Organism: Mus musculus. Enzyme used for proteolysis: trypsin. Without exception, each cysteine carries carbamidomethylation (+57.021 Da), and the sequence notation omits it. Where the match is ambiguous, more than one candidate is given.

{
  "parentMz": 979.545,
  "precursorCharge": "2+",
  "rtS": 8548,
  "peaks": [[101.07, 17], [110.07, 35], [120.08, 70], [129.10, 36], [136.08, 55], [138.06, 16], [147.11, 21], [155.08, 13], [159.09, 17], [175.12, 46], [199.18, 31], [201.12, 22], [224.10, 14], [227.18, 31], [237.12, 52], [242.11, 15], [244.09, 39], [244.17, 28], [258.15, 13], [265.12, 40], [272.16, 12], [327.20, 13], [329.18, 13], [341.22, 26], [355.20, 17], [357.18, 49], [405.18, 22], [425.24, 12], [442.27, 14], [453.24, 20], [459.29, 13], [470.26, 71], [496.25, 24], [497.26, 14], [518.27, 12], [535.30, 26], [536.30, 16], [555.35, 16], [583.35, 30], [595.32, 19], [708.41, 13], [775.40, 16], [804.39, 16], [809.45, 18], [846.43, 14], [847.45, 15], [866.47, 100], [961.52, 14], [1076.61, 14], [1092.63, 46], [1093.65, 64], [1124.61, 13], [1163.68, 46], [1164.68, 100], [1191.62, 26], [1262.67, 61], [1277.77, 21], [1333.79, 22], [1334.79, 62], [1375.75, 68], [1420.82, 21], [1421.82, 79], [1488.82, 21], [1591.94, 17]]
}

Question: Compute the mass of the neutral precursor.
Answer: Neutral mass: 1957.075 Da; formula: (m/z − 1.00728) × 2.

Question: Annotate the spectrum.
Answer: 147.11 (y1); 244.17 (y2); 459.29 (y4); 1076.61 (y9); 1191.62 (y10); 1262.67 (y11); 1375.75 (y12); 1488.82 (y13); 809.45 (y14^2); 866.47 (y15^2); 227.18 (b2); 341.22 (b3); 470.26 (b4); 583.35 (b5); 129.10 (y1-H2O); 442.27 (y4-NH3); 555.35 (y5-NH3); 453.24 (b4-NH3); 199.18 (a2); 357.18 (LNE internal); 120.08 (imm(F))

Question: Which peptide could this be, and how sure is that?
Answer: LLNEIIADFDELLSKPK
Probability: 99%
Other possibilities: n/a

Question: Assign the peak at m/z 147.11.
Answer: The ion at m/z 147.11 is y1, corresponding to the last residue (K), charge 1+.

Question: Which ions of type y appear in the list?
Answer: y1, y2, y4, y9, y10, y11, y12, y13, y14 and y15.

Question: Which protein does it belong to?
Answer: Adenylate cyclase type 4 (Adcy4, Q91WF3), residues 903 to 919.

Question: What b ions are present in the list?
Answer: b2, b3, b4 and b5.